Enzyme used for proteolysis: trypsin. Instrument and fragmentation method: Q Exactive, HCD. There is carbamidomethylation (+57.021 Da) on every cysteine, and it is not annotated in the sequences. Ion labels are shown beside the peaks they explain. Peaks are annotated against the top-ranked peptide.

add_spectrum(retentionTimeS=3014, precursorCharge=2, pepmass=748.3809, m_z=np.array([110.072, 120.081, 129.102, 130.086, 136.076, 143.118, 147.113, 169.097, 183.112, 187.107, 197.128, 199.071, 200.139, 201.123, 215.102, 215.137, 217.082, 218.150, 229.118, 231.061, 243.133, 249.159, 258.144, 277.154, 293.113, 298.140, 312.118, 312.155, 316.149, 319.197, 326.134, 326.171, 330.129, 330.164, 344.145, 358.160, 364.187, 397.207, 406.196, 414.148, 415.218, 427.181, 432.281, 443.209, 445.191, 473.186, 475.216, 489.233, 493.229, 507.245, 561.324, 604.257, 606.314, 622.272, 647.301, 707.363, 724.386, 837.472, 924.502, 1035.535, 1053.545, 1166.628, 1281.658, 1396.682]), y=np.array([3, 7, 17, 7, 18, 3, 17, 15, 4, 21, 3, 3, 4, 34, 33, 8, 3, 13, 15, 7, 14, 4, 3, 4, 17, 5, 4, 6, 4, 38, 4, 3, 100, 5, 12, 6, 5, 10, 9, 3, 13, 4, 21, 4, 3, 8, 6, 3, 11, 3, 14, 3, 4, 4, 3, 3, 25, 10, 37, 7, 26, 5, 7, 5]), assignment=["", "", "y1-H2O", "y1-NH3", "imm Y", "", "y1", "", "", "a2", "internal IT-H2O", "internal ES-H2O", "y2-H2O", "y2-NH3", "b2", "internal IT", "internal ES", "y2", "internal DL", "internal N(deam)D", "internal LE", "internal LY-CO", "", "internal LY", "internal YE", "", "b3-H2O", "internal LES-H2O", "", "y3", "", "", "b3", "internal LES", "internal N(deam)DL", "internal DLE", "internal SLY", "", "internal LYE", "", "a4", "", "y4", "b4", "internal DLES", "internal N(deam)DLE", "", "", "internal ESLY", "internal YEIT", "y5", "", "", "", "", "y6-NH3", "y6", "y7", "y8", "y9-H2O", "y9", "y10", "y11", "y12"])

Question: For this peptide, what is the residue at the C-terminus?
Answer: That is lysine (K).

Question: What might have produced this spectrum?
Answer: VN(deam)DLESLYEITAK, secure, 99%

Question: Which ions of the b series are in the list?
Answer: b2, b3 and b4.